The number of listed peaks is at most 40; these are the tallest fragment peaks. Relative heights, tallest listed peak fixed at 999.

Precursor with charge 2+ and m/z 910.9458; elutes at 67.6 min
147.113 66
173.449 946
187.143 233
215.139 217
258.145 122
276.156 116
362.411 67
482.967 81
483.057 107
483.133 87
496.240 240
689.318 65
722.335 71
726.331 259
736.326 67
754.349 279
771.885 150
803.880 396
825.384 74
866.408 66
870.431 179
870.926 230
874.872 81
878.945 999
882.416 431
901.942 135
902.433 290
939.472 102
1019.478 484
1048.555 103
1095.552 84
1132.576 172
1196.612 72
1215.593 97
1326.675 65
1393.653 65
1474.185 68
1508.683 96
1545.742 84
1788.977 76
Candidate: TLVNNM(ox)IHGVTEGYEK, probability 99%
Molecular formula: C78H125N21O27S
Mass error: -0.2 ppm
Intensity explained: 69%
Bonds covered: 12 of 15
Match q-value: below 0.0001
Precursor neutral mass: 1819.877 Da
Peak assignments:
* 878.945 = p-CH4SO^2+
* 1019.478 = y9
* 882.416 = y8
* 803.880 = y14^2+
* 902.433 = p-NH3^2+
* 754.349 = y13^2+
* 726.331 = y6
* 496.240 = y4
* 187.143 = a2
* 215.139 = b2
* 1132.576 = y10
* 771.885 = y14-CH4SO^2+
* 901.942 = p-H2O^2+
* 258.145 = y2-H2O
* 276.156 = y2
* 939.472 = b8
* 1215.593 = y11-CH4SO
* 1545.742 = b14
* 1095.552 = b10
* 825.384 = y7
* 1196.612 = b11
* 147.113 = y1
* 1393.653 = y12
* 689.318 = b6

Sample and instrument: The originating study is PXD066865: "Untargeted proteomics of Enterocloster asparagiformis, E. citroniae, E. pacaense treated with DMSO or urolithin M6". Sample details: material: cell lysate; treatment: vehicle (DMSO); time: 4 h. The proteins had been digested by trypsin. Tandem mass spectra were obtained on Orbitrap Fusion.